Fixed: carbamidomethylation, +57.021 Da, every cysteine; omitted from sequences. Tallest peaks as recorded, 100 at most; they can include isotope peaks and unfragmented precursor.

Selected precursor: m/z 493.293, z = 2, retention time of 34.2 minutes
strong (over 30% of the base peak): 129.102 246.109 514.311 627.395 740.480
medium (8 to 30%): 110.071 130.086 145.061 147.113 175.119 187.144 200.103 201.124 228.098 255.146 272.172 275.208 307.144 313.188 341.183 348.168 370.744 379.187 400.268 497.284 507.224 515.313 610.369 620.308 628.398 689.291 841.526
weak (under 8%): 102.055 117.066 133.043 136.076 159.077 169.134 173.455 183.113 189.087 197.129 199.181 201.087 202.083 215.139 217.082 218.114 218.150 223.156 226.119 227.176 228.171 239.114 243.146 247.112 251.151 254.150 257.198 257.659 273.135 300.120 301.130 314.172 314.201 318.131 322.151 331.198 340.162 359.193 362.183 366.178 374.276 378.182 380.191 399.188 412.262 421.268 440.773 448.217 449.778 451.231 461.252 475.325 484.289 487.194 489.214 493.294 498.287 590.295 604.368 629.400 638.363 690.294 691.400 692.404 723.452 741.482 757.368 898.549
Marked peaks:
175.119 → y1 +R
272.172 → y2 +P
400.268 → y3 +K
514.311 → y4 +N
257.659 → y4^2
627.395 → y5 +L
314.201 → y5^2
740.480 → y6 +L
370.744 → y6^2
841.526 → y7 +T
421.268 → y7^2
898.549 → y8 +G
449.778 → y8^2
145.061 → b2 +SG
246.109 → b3 +T
359.193 → b4 +L
255.146 → y2-17
497.284 → y4-17
610.369 → y5-17
723.452 → y6-17
412.262 → y7-18^2
440.773 → y8-18^2
228.098 → b3-18
341.183 → b4-18
117.066 → a2
218.114 → a3
331.198 → a4
484.289 → precursor-18^2
493.294 → precursor^2
159.077 → int GT
187.144 → int TL-28
197.129 → int TL-18
199.181 → int LL-28
215.139 → int TL
227.176 → int LL
243.146 → int NK
247.112 → b3 13C
498.287 → y4-17 13C
515.313 → y4 13C
628.398 → y5 13C
629.400 → y5 13C2
741.482 → y6 13C
Proposed peptide: SGTLLNKPR (99%)
PTMs: none | Calculated mass: 984.5716 Da | Share of listed intensity explained: 59% | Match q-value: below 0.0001 | Neutral mass: 984.571 Da | Residues whose order the peaks leave open: none

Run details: Species of origin: Fusobacterium nucleatum subsp. nucleatum ATCC 23726. The sample: strain: ATCC 23726; material: cells; genome: NZ_CP028109.1. Digestion: trypsin. The measurements used Orbitrap Fusion as the mass spectrometer and HCD for fragmentation.